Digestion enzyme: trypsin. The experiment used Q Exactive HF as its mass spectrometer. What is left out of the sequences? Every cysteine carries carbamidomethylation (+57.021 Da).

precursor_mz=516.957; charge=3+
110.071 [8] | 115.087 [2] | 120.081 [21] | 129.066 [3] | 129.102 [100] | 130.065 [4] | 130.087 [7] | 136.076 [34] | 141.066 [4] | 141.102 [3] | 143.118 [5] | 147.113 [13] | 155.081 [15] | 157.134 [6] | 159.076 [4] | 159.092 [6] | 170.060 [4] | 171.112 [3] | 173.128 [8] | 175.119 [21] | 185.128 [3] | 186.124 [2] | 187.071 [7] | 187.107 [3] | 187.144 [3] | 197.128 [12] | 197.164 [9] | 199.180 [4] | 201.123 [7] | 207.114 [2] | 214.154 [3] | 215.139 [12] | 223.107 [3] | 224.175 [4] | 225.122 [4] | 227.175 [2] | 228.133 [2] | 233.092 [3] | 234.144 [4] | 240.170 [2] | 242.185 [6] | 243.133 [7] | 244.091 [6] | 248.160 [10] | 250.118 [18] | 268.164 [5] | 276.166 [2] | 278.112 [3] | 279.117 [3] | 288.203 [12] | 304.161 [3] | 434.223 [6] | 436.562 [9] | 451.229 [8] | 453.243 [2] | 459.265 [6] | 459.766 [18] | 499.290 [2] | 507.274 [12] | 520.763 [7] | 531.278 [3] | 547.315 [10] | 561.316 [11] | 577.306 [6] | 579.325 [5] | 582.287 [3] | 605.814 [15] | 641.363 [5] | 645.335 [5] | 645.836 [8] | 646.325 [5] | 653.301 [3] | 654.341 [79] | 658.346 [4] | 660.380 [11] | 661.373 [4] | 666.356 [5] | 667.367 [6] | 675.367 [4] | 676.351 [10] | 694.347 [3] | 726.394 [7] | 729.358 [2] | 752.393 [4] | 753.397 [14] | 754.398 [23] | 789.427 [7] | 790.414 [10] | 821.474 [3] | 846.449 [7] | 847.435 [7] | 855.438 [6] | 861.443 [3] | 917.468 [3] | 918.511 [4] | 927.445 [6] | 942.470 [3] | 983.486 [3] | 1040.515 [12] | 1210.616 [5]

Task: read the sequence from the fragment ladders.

With m/z 516.957 and charge 3+, the precursor has a neutral mass of 1547.849 Da.

Series: y; read from: C-terminus; start: water plus a proton (19.018):
y1 175.119: +156.101 = R
y2 304.161: +129.042 = E
y3 451.229: +147.068 = F
y4 579.325: +128.096 = K
y5 726.394: +147.069 = F
y6 855.438: +129.044 = E
y7 983.486: +128.048 = Q
y8 1040.515: +57.029 = G
y10 1210.616: +170.101 = perhaps A + V, or G + L/I (order unknown)
MH+ - last y ion: 338.24 = residues left unassigned

Partial sequence: <338.24><170.101>GQEFKFER.

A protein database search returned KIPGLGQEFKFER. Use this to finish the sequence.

Gap 338.24 -> KIP (338.232)
Gap 170.101 -> GL (170.106)
Peptide mass: 1547.846 Da (calculated).

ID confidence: very strong, 99%
Ions assigned:
- 175.12: y1
- 304.16: y2
- 451.23: y3
- 579.33: y4
- 726.39: y5
- 855.44: y6
- 983.49: y7
- 1040.52: y8
- 520.76: y8^2
- 577.31: y9^2
- 1210.62: y10
- 605.81: y10^2
- 654.34: y11^2
- 436.56: y11^3
- 242.19: b2
- 561.32: y4-H2O
- 645.34: y11-H2O^2
- 224.18: b2-H2O
- 228.13: int GLG
- 268.16: int IPG
- 453.24: int PGLGQ
- 582.29: int PGLGQE
- 120.08: F immonium
- 645.84: y11-H2O^2 M+1